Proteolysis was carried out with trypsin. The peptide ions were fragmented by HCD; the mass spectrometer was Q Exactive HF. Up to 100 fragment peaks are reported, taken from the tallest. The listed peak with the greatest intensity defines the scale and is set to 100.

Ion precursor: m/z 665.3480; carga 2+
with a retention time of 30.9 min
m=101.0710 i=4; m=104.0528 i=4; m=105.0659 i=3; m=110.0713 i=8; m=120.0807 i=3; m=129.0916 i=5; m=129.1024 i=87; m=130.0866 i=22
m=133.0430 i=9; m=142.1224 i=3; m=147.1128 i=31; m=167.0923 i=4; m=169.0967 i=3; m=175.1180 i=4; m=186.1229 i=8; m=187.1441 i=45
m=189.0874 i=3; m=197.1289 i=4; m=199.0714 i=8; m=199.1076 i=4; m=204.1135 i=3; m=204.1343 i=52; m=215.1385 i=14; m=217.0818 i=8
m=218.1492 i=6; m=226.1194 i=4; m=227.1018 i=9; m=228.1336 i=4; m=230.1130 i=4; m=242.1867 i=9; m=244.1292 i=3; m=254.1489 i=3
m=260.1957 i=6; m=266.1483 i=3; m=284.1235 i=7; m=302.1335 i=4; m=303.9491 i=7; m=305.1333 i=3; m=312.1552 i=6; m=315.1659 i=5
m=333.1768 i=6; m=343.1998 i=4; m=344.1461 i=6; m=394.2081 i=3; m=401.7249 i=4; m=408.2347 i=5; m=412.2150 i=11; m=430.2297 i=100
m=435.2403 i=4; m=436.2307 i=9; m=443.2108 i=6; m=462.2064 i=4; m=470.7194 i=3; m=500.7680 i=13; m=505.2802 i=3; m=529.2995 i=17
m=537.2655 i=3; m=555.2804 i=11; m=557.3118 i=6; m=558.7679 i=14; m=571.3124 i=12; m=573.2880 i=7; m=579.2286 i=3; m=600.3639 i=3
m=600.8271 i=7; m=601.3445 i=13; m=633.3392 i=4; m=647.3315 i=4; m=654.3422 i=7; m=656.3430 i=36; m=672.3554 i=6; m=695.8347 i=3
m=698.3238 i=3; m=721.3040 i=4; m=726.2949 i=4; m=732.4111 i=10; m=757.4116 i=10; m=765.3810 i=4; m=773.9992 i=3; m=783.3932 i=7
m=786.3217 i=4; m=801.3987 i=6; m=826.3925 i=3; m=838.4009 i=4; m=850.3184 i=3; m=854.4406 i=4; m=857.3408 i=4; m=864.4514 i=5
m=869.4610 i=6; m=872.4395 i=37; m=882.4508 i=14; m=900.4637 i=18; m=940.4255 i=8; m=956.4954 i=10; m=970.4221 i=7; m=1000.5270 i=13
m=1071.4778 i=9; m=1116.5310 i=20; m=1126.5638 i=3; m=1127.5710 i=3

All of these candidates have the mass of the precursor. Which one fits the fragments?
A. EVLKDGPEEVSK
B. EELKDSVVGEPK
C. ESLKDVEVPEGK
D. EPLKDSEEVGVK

Answer: C (ESLKDVEVPEGK).

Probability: 0.99
Fragment assignments: 430.2297: y4, 129.1024: y1-H2O, 204.1343: y2, 872.4395: y8, 656.3430: prec-H2O++, 147.1128: y1, 130.0866: y1-NH3, 900.4637: b8, 529.2995: y5, 882.4508: b8-H2O, 1000.5270: y9, 500.7680: y9++, 555.2804: b5-H2O, 412.2150: y4-H2O, 757.4116: y7, 242.1867: int LK, 227.1018: int PE, 186.1229: y2-H2O, 199.0714: b2-H2O, 217.0818: b2, 600.8271: y11++, 284.1235: int PEG, 783.3932: b7-H2O, 654.3422: b6-H2O, 573.2880: b5, 443.2108: int DVEV, 801.3987: b7, 672.3554: b6, 557.3118: y10++, 344.1461: int DVE, 333.1768: y3, 312.1552: b3-H2O, 315.1659: y3-H2O, 343.1998: int KDV, 199.1076: int PE-CO, 197.1289: int VP, 1127.5710: b10 isotope, 244.1292: int KD, 1126.5638: b10, 189.0874: a2